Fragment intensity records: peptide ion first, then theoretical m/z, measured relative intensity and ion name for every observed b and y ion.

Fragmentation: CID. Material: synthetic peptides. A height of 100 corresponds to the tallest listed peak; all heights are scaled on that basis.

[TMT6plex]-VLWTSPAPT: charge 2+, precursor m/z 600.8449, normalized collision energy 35
217.118;44 <y2>
329.239;3 <b1>
385.208;32 <y4>
442.323;3 <b2>
472.240;10 <y5>
573.288;7 <y6>
628.402;5 <b3>
729.450;9 <b4>
759.367;2 <y7>
816.482;50 <b5>
872.451;1 <y8>
984.572;100 <b7>

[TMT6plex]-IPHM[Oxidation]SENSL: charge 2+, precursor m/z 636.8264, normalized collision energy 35
343.254;36 <b1>
362.704;14 <b4++>
406.220;9 <b5++>
462.219;14 <y4>
470.742;32 <b6++>
527.763;100 <b7++>
549.251;14 <y5>
571.279;86 <b8++>
577.366;36 <b3>
696.287;9 <y6>
724.401;18 <b4>
811.433;5 <b5>
930.399;36 <y8>
940.476;14 <b6>

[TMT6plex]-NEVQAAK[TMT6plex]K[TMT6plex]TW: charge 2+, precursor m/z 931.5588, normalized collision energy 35
344.213;17 <b1>
473.256;43 <b2>
546.352;2 <y5++>
572.324;32 <b3>
581.871;6 <y6++>
600.361;7 <b7++>
645.900;8 <y7++>
663.403;40 <y3>
695.435;17 <y8++>
700.383;46 <b4>
759.956;13 <y9++>
771.420;26 <b5>
778.990;100 <b8++>
829.514;85 <b9++>
842.457;26 <b6>
1020.661;32 <y4>
1091.698;37 <y5>
1162.735;43 <y6>
1199.715;22 <b7>
1290.793;40 <y7>
1389.862;27 <y8>
1518.904;10 <y9>

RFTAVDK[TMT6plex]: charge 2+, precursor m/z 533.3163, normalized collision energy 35
288.169;1 <b5++>
304.177;3 <b2>
331.208;2 <y4++>
345.682;1 <b6++>
376.276;100 <y1>
405.224;2 <b3>
455.266;2 <y6++>
476.262;3 <b4>
491.303;16 <y2>
575.330;6 <b5>
590.371;8 <y3>
661.408;9 <y4>
690.357;78 <b6>
762.456;14 <y5>
909.524;38 <y6>